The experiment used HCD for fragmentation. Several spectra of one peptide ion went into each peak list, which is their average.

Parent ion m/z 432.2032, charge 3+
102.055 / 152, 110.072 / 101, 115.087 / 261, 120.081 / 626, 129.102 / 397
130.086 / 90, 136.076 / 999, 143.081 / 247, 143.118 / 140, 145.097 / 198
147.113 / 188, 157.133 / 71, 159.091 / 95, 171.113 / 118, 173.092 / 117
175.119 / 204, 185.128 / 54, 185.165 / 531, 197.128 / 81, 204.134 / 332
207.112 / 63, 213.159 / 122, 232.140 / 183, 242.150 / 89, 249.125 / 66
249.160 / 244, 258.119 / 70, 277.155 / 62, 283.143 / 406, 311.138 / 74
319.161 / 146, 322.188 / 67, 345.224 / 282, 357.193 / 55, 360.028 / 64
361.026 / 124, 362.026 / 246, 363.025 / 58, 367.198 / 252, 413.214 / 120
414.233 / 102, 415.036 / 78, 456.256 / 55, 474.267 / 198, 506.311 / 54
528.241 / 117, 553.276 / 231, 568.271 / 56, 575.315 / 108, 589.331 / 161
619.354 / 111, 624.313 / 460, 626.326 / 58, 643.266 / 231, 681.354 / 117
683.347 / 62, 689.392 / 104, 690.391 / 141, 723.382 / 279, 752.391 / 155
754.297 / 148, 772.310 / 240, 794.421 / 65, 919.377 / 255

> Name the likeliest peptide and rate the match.
VLYFEN[Deamidated]DHEK 99%

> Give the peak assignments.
{"y1 +K": 147.113, "y3 +HE": 413.214, "y3++": 207.112, "y4 +D": 528.241, "y5 +N[Deamidated]": 643.266, "y6 +E": 772.310, "y7 +F": 919.377, "b2 +VL": 213.159, "y1-H2O": 129.102, "y1-NH3": 130.086, "y6-H2O": 754.297, "a2": 185.165, "Imm-E": 102.055, "Imm-H": 110.072, "Imm-F": 120.081, "Imm-Y": 136.076}